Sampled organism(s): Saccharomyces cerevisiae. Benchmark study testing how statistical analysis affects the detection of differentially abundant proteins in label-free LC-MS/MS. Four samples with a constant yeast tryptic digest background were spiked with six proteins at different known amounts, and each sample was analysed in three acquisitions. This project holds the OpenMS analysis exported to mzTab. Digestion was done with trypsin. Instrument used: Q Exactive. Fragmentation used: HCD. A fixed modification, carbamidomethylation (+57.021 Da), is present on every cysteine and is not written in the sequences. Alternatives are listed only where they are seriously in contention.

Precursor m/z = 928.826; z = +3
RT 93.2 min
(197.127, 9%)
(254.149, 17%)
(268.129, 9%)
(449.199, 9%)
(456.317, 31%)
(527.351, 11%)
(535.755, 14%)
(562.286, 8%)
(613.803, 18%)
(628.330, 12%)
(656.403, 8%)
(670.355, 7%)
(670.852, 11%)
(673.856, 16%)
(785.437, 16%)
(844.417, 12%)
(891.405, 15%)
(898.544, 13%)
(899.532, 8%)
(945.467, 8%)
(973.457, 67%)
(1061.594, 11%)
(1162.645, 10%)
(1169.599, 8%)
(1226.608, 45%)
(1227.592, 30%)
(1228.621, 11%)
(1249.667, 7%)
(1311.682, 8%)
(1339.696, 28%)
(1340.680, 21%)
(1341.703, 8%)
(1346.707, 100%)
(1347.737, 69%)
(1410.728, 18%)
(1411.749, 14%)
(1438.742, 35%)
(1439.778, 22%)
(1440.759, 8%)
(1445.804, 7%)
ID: RVIGSDSEEPVGLVPSTYIEEAPVLK
Confidence: high, 99%
Modifications: none
Chemical formula: C124H202N30O42
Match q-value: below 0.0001
Source protein: Actin cytoskeleton-regulatory complex protein SLA1 (SLA1, P32790)
Residues: 47-72
Protein's organism: Saccharomyces cerevisiae
Interpreted peaks: 197.13: internal PV, 254.15: internal PVG, 449.20: internal PSTY, 456.32: y4, 527.35: y5, 535.76: b10^2, 562.29: internal PSTYI, 613.80: b12^2, 628.33: b6, 656.40: y6, 670.36: b13^2, 670.85: b13^2 isotope, 673.86: y12^2, 785.44: y7, 844.42: b8, 945.47: a9, 973.46: b9, 1061.59: y9, 1162.65: y10, 1169.60: b11, 1226.61: b12, 1249.67: y11, 1311.68: a13, 1339.70: b13, 1346.71: y12, 1438.74: b14, 1445.80: y13